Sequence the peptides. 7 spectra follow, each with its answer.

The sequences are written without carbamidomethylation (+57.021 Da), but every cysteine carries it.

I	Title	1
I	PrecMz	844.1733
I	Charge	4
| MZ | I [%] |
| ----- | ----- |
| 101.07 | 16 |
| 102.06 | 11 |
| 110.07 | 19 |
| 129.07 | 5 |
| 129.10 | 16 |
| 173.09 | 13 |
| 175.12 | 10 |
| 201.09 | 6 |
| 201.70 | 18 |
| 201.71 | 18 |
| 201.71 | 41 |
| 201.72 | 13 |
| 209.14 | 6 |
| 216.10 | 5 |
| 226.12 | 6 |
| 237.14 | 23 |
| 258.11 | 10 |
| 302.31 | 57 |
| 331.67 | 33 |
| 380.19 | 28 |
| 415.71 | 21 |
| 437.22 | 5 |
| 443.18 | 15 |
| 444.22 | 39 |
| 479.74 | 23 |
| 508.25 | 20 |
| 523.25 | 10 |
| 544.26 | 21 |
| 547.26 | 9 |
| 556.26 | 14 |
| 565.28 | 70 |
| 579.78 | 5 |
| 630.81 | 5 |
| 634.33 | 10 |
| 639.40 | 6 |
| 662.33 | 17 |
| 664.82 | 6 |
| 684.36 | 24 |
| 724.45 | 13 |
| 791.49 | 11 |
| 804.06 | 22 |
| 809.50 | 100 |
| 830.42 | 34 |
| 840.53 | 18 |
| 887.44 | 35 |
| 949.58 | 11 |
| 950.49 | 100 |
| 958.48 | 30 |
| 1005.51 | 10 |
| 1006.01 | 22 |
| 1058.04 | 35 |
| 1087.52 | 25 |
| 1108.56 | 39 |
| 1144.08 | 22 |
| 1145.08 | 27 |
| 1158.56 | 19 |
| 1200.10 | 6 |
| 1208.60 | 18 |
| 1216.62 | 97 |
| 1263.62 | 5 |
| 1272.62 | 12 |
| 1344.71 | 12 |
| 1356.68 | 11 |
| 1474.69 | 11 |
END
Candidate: HVAEAGPPAGAEATSQPSEELKPASESQESLLR
Match confidence: very high, 99%
Also possible: n/a
Mods: none; Calculated monoisotopic mass: 3372.6434 Da; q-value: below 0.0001
Annotated peaks: 101.07: Imm-Q, 102.06: Imm-E, 110.07: Imm-H, 129.07: AG internal, 173.09: AT internal, 175.12: y1, 201.09: AE internal, 209.14: a2, 216.10: SQ internal, 226.12: QP internal, 237.14: b2, 258.11: QE internal, 331.67: b7 2+, 380.19: b8 2+, 415.71: b9 2+, 437.22: b4, 443.18: PSEE internal, 444.22: b10 2+, 479.74: b11 2+, 508.25: b5, 523.25: PPAGAE internal, 544.26: b12 2+, 547.26: b6-H2O, 556.26: PSEEL internal, 565.28: b6, 579.78: b13 2+, 634.33: a7, 662.33: b7, 664.82: b15-H2O 2+, 684.36: PSEELK internal, 830.42: b9, 887.44: b10, 950.49: y17 2+, 958.48: b11, 1005.51: y18-H2O 2+, 1006.01: y18-NH3 2+, 1058.04: y19 2+, 1087.52: b12, 1108.56: y20 2+, 1144.08: y21 2+, 1158.56: b13, 1208.60: y22 2+, 1216.62: y11, 1263.62: y24-H2O 2+, 1272.62: y24 2+, 1344.71: y12, 1356.68: y26 2+, 1474.69: b16

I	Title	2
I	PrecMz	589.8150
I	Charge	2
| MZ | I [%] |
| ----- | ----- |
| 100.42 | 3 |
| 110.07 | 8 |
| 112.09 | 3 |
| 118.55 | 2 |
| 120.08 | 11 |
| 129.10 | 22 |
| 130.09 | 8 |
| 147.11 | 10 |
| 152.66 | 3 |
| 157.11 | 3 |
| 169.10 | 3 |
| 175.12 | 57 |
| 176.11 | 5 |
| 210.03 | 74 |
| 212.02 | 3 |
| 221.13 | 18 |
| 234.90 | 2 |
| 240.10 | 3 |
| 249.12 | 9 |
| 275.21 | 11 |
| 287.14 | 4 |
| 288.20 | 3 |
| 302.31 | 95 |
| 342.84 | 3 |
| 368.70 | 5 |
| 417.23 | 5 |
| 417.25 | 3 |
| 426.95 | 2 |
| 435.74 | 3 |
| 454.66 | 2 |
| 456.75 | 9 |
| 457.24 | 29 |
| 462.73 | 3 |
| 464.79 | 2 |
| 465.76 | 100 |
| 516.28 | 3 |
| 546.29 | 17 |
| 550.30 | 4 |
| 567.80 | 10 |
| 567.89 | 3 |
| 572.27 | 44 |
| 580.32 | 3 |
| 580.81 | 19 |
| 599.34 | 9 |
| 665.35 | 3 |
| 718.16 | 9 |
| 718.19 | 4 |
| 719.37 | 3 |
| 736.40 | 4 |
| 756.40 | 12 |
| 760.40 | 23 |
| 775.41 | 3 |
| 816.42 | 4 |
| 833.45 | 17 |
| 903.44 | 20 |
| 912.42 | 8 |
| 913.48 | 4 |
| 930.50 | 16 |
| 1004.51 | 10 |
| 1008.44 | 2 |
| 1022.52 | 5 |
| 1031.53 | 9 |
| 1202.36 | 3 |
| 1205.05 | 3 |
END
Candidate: FTPPHGGGPRR
Match confidence: very high, 99%
Also possible: n/a
Mods: none; Calculated monoisotopic mass: 1177.6105 Da; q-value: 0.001
Annotated peaks: 110.07: Imm-H, 112.09: Imm-R-NH3, 120.08: Imm-F, 157.11: y1-H2O, 175.12: y1, 221.13: a2, 249.12: b2, 368.70: y7 2+, 417.23: y8 2+, 457.24: y9-NH3 2+, 465.76: y9 2+, 516.28: y10 2+, 580.81: p-H2O 2+, 599.34: y6, 719.37: y7-NH3, 736.40: y7, 816.42: y8-NH3, 833.45: y8, 913.48: y9-NH3, 930.50: y9, 1004.51: b10

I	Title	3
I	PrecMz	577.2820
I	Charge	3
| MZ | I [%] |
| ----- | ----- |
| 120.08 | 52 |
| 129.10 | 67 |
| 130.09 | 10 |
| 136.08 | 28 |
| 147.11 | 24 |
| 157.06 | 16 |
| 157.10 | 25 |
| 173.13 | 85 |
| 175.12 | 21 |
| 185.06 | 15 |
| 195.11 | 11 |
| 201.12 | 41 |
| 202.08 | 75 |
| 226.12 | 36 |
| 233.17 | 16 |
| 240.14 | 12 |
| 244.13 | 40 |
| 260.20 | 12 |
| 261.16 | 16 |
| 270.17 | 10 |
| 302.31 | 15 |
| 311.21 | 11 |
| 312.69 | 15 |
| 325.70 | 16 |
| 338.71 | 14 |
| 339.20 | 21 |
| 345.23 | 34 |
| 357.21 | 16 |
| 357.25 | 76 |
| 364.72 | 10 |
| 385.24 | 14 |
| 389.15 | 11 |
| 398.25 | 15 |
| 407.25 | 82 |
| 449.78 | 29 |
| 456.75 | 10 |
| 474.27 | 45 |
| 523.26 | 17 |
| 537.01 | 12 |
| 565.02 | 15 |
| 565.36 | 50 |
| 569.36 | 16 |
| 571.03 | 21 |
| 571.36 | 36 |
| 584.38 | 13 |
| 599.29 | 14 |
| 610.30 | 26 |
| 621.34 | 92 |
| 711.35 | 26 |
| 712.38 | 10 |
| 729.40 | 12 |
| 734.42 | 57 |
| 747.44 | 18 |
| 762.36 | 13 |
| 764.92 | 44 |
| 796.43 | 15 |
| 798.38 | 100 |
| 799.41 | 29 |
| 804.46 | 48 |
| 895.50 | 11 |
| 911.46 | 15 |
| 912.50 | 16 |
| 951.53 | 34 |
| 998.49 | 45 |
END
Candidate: QKEGYGDAM(+15.99)LFEGLR
Match confidence: high, 90%
Also possible: n/a
Mods: oxidation on M9; Calculated monoisotopic mass: 1728.8141 Da; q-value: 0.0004
Annotated peaks: 120.08: Imm-F, 136.08: Imm-Y, 175.12: y1, 240.14: b2-NH3, 345.23: y3, 474.27: y4, 621.34: y5, 734.42: y6

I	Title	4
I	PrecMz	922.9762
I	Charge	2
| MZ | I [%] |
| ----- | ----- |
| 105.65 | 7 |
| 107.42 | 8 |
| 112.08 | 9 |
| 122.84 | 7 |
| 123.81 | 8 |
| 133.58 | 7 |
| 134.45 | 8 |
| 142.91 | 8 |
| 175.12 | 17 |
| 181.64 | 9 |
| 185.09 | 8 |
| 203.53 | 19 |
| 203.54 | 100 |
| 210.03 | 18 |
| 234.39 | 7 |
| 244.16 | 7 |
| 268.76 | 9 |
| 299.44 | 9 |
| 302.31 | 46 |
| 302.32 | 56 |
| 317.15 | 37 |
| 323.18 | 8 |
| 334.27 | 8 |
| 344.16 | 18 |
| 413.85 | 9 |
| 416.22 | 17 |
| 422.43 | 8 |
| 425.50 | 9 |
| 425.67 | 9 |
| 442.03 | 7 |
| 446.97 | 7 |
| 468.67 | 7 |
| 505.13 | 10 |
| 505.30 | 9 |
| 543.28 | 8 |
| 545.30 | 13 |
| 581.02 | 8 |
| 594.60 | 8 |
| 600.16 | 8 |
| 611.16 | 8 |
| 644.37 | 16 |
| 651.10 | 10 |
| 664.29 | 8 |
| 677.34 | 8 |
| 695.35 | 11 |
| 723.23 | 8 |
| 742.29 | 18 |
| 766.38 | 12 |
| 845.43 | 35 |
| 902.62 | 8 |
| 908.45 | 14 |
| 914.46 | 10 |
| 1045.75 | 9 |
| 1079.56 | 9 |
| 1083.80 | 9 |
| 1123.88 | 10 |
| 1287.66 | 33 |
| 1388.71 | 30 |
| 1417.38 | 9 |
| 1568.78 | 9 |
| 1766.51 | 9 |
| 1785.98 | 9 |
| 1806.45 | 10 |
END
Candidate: SQQITHANNTVSNFKR
Match confidence: high, 90%
Also possible: n/a
Mods: none; Calculated monoisotopic mass: 1843.9289 Da; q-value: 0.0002
Annotated peaks: 175.12: y1, 344.16: b3, 677.34: b6-H2O, 695.35: b6, 766.38: b7, 914.46: p-NH3 2+, 1079.56: y9, 1287.66: y11, 1388.71: y12

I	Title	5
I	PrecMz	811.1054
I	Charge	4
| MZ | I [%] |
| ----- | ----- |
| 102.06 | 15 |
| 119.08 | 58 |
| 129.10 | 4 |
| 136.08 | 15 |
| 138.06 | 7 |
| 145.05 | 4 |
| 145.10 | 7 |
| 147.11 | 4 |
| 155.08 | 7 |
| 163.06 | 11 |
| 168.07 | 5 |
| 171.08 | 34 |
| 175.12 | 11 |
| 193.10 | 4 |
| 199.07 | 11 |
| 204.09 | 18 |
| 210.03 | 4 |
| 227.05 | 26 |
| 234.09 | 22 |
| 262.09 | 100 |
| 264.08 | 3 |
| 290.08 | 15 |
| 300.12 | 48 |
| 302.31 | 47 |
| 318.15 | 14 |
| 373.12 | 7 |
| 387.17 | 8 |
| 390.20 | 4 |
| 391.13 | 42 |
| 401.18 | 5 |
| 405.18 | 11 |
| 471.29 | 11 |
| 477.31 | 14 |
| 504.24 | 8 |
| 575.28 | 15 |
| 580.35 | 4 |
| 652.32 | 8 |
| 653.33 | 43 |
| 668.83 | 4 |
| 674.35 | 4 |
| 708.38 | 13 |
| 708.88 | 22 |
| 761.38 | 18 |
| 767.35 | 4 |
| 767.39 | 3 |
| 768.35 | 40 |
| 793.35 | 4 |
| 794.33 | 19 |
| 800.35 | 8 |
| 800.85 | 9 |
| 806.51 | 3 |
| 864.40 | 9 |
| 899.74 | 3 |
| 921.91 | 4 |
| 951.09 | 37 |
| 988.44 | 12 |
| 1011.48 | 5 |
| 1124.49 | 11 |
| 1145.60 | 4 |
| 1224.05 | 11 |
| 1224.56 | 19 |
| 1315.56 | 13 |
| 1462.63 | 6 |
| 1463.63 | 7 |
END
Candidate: TCEPGYSPSYKEDKHFGCSSYSVANNEK
Match confidence: very high, 99%
Also possible: n/a
Mods: only the fixed ones; Calculated monoisotopic mass: 3240.3764 Da; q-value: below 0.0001
Annotated peaks: 102.06: Imm-E, 129.10: y1-H2O, 136.08: Imm-Y, 147.11: y1, 234.09: a2, 262.09: b2, 318.15: PGY internal, 373.12: b3-H2O, 390.20: y3, 391.13: b3, 405.18: PGYS internal, 504.24: y4, 575.28: y5, 674.35: y6, 761.38: y7, 800.35: y14 2+, 800.85: y14 2+ 13C, 864.40: y15 2+, 899.74: y23 3+, 921.91: y16 2+, 951.09: y25 3+, 1011.48: y9, 1224.05: y21 2+, 1224.56: y21 2+ 13C, 1315.56: y12, 1462.63: y13, 1463.63: y13 13C

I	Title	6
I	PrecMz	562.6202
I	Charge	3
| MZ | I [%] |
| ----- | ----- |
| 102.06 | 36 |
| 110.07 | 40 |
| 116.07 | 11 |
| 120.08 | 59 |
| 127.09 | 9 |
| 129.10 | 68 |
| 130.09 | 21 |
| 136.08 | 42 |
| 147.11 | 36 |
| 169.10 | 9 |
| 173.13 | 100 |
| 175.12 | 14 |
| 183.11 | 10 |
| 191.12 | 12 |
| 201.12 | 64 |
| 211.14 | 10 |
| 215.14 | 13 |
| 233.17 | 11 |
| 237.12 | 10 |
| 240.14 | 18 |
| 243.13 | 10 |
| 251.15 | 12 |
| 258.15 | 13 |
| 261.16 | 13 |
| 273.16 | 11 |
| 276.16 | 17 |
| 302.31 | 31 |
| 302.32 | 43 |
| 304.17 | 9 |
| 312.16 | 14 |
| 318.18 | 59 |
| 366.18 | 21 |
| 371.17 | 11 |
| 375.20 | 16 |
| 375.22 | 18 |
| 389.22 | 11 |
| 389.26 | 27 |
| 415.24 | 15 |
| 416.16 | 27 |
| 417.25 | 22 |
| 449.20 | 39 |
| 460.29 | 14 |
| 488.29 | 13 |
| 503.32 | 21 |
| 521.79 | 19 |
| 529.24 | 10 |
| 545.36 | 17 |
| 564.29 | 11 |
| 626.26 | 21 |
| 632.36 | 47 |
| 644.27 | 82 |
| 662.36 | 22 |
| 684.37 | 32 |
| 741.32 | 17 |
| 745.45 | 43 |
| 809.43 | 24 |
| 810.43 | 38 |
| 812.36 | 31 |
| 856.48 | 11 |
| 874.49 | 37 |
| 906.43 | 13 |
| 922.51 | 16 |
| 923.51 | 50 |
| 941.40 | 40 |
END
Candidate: YDHLDPAEIEKVEK
Match confidence: very high, 99%
Also possible: n/a
Mods: none; Calculated monoisotopic mass: 1684.8308 Da; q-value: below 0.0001
Annotated peaks: 102.06: Imm-E, 110.07: Imm-H, 129.10: y1-H2O, 130.09: y1-NH3, 136.08: Imm-Y, 147.11: y1, 258.15: y2-H2O, 276.16: y2, 366.18: DHL internal, 371.17: b6 2+, 375.22: y3, 416.16: b3, 503.32: y4, 521.79: y9 2+, 529.24: b4, 626.26: b5-H2O, 632.36: y5, 644.27: b5, 741.32: b6, 745.45: y6, 812.36: b7, 856.48: y7-H2O, 874.49: y7, 941.40: b8

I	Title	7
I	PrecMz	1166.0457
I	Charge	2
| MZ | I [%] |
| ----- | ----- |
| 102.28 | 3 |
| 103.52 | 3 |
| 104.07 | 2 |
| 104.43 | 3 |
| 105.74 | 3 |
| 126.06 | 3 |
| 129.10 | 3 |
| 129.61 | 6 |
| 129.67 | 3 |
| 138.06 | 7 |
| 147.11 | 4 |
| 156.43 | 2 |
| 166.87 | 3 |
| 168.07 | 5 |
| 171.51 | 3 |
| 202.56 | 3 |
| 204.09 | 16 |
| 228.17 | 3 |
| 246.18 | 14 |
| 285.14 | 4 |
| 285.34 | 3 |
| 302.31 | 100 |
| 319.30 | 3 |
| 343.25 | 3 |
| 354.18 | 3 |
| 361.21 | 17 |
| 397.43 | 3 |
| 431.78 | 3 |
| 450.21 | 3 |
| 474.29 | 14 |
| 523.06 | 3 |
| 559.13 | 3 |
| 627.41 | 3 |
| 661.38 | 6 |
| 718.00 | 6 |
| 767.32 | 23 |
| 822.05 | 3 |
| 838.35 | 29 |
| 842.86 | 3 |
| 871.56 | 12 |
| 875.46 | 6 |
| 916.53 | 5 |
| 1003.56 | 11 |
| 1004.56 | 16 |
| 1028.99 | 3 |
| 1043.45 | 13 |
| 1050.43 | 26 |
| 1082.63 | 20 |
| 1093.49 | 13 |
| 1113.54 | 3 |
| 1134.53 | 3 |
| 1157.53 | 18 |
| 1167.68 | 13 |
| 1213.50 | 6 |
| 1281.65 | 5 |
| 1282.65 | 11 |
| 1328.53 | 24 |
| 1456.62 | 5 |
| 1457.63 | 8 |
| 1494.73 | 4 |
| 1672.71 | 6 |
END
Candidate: RYTCGEAPDYDKSQWLDVK
Match confidence: very high, 99%
Also possible: n/a
Mods: only the fixed ones; Calculated monoisotopic mass: 2330.0637 Da; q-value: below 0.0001
Annotated peaks: 129.10: y1-H2O, 147.11: y1, 228.17: y2-H2O, 246.18: y2, 361.21: y3, 474.29: y4, 767.32: b6, 838.35: b7, 875.46: y7, 1003.56: y8, 1043.45: b17 2+, 1050.43: b9, 1157.53: p-NH3 2+, 1213.50: b10, 1281.65: y10, 1328.53: b11, 1456.62: b12

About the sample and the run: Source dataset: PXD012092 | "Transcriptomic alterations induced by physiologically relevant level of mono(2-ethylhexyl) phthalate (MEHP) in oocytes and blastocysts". Taxonomy: Bos taurus. Pooled oocytes lysed in 8 M urea, reduced, alkylated, trypsin digested, desalted on Oasis HLB; nanoAcquity UPLC with a T3 HSS C18 column and a 155 min gradient; Q Exactive HF, DDA Top20. Recorded for this sample: material: in vitro matured oocytes (pool of 200). enzyme=trypsin.